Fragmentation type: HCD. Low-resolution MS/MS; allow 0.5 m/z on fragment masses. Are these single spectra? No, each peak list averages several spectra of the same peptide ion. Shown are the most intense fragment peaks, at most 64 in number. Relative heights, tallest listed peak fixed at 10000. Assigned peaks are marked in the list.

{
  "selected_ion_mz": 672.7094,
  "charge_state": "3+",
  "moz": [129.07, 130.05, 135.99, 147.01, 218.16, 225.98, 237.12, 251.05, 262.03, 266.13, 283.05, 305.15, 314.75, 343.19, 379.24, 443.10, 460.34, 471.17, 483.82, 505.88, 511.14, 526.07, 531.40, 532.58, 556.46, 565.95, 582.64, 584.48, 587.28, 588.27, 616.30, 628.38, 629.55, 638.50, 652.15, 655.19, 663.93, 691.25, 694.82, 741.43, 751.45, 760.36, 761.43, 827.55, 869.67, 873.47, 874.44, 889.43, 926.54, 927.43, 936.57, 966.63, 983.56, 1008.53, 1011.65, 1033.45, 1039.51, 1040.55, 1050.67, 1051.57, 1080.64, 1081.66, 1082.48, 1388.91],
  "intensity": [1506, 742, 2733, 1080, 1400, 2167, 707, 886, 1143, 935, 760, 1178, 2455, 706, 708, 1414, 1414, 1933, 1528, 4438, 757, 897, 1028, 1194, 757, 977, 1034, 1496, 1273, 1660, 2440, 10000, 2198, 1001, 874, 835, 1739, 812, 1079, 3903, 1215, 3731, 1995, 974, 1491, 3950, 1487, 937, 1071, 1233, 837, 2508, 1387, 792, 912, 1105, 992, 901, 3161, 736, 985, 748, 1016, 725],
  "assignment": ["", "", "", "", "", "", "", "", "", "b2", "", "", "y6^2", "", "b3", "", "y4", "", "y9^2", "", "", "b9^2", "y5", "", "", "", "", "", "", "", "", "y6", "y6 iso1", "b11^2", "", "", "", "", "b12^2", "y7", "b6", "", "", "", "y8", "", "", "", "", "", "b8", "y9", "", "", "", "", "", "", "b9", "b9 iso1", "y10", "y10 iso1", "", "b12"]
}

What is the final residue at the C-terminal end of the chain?
R (arginine).

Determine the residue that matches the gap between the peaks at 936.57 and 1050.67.
Measured gap 114.10 versus residue mass 114.04: a match to asparagine (N).

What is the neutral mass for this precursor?
Neutral mass: 2015.106 Da; formula: (m/z − 1.00728) × 3.

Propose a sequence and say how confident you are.
KHLSWVGQNPQLPAATLR - high, 99%

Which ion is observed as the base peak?
The peak at m/z 628.38 is y6: the last 6 residues (PAATLR), charge 1+.

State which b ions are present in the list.
b2, b3, b6, b8, b9, b11 and b12.

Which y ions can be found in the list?
y4, y5, y6, y7, y8, y9 and y10.

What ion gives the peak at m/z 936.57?
The peak at m/z 936.57 is assigned to b8, which represents the first 8 residues (KHLSWVGQ), charge 1+.